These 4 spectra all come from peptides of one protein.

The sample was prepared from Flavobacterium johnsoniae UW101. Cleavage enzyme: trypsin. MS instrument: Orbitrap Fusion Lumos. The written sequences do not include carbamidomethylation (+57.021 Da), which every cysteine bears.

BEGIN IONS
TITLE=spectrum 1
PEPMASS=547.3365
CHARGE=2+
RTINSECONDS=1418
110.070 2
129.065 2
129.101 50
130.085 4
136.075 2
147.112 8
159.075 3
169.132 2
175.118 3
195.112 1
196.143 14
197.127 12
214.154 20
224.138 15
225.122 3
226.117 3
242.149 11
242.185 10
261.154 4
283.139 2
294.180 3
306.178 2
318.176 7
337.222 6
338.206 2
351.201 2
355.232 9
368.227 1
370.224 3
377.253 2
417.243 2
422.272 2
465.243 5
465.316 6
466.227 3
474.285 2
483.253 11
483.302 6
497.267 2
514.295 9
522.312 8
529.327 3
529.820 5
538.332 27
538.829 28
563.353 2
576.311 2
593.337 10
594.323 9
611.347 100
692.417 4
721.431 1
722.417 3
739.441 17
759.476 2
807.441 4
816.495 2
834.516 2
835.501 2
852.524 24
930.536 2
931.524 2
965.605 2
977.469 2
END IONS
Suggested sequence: QLLKPPVGNK - firm
Assignments:
  129.10 y1-H2O
  130.09 y1-NH3
  147.11 y1
  169.13 internal-PV-CO
  195.11 internal-PP
  197.13 internal-PV
  214.15 a2
  224.14 b2-H2O
  225.12 b2-NH3
  242.15 b2
  242.19 internal-LK
  261.15 y2
  294.18 internal-PPV
  306.18 y6^2
  318.18 y3
  337.22 b3-H2O
  338.21 b3-NH3
  351.20 internal-PPVG
  355.23 b3
  370.22 y7^2
  417.24 y4
  422.27 internal-KPPV
  465.24 internal-PPVGN
  465.32 b4-H2O
  474.29 b9^2
  497.27 y5-NH3
  514.30 y5
  538.33 parent-H2O^2
  538.83 parent-NH3^2
  563.35 b5-NH3
  594.32 y6-NH3
  611.35 y6
  722.42 y7-NH3
  739.44 y7
  759.48 b7-NH3
  816.50 b8-NH3
  835.50 y8-NH3
  852.52 y8
  930.54 b9-NH3
  965.61 y9

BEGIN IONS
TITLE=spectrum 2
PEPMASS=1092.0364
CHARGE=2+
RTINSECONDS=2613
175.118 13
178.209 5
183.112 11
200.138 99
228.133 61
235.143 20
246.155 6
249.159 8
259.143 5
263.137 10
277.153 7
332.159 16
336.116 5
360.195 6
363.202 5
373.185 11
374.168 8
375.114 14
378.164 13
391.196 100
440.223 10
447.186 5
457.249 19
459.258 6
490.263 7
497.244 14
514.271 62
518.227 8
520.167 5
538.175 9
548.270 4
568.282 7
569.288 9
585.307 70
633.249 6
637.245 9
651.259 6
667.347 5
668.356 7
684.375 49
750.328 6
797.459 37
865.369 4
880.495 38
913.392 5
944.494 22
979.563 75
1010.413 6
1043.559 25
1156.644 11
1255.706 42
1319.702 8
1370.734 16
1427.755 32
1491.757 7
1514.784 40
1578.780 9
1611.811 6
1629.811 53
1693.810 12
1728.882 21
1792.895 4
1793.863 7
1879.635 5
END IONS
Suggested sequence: NLYVDSGDYIVM(+15.99)IVAGPNAR - firm
Assignments:
  175.12 y1
  200.14 a2
  228.13 b2
  235.14 internal-YV-CO
  246.16 y2
  249.16 internal-LY-CO
  263.14 internal-YV
  277.15 internal-LY
  336.12 internal-GDY
  360.20 y3
  363.20 a3
  373.19 b3-H2O
  374.17 b3-NH3
  375.11 internal-DSGD
  378.16 internal-YVD
  391.20 b3
  440.22 y4-NH3
  457.25 y4
  459.26 internal-VM(+15.99)IV
  490.26 b4
  497.24 y5-NH3
  514.27 y5
  568.28 y6-NH3
  585.31 y6
  667.35 y7-NH3
  684.38 y7
  797.46 y8
  880.50 y9-CH4SO
  944.49 y9
  979.56 y10-CH4SO
  1010.41 b9-NH3
  1043.56 y10
  1156.64 y11
  1255.71 y12-CH4SO
  1319.70 y12
  1370.73 y13-CH4SO
  1427.76 y14-CH4SO
  1491.76 y14
  1514.78 y15-CH4SO
  1578.78 y15
  1629.81 y16-CH4SO
  1693.81 y16
  1728.88 y17-CH4SO
  1792.90 y17

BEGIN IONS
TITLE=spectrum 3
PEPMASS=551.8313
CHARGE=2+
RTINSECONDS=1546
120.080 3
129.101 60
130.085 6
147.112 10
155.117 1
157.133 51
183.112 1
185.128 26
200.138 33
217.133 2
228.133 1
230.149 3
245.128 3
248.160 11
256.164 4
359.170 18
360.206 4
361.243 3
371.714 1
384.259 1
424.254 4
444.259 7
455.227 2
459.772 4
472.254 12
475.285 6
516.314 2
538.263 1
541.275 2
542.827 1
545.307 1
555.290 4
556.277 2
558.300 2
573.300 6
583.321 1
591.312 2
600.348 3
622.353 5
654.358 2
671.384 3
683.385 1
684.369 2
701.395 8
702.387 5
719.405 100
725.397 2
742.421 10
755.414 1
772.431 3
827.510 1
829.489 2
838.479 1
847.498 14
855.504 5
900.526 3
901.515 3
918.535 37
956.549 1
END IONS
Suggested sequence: AIAKPFNLTK - firm
Assignments:
  120.08 imm. F
  129.10 y1-H2O
  130.09 y1-NH3
  147.11 y1
  157.13 a2
  185.13 b2
  200.14 internal-AK
  217.13 internal-PF-CO
  228.13 internal-NL
  230.15 y2-H2O
  245.13 internal-PF
  248.16 y2
  256.16 b3
  359.17 internal-PFN
  360.21 y6^2
  361.24 y3
  371.71 b7^2
  384.26 b4
  424.25 y7^2
  444.26 internal-AKPF
  459.77 y8^2
  472.25 internal-PFNL
  475.29 y4
  516.31 y9^2
  542.83 parent-H2O^2
  573.30 internal-PFNLT
  622.35 y5
  701.40 y6-H2O
  719.41 y6
  725.40 b7-NH3
  742.42 b7
  827.51 a8
  829.49 y7-H2O
  838.48 b8-NH3
  847.50 y7
  855.50 b8
  900.53 y8-H2O
  901.52 y8-NH3
  918.54 y8
  956.55 b9

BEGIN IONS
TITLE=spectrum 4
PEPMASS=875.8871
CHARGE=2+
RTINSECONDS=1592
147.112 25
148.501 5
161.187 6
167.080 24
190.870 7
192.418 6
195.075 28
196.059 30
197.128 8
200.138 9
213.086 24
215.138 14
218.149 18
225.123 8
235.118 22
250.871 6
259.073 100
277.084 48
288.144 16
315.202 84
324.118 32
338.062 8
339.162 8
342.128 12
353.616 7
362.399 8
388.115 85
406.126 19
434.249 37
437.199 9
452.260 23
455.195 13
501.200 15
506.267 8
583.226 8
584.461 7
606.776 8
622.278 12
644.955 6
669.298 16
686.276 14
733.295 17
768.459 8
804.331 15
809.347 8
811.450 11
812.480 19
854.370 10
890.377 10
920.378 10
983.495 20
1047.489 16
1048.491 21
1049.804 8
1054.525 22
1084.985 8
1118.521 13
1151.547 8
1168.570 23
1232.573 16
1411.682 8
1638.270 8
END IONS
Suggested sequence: EM(+15.99)ELNAGDM(+15.99)YLHPAK - firm
Assignments:
  147.11 y1
  200.14 y2-H2O
  213.09 b2-CH4SO
  218.15 y2
  235.12 internal-HP
  259.07 b2-H2O
  277.08 b2
  315.20 y3
  342.13 b3-CH4SO
  388.12 b3-H2O
  406.13 b3
  434.25 y4-H2O
  452.26 y4
  501.20 b4-H2O
  686.28 b6-H2O
  983.50 y9-CH4SO
  1047.49 y9
  1048.49 y9 M+1
  1054.53 y10-CH4SO
  1118.52 y10
  1168.57 y11-CH4SO
  1232.57 y11

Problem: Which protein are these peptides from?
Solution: 3-hydroxyanthranilate 3,4-dioxygenase (nbaC, A5FKM0).

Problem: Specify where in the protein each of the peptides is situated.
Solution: AIAKPFNLTK (2-11), QLLKPPVGNK (18-27), NLYVDSGDYIVMIVAGPNAR (28-47), EMELNAGDMYLHPAK (78-92).

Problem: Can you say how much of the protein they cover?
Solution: Together they cover 55 out of 179 residues (31%).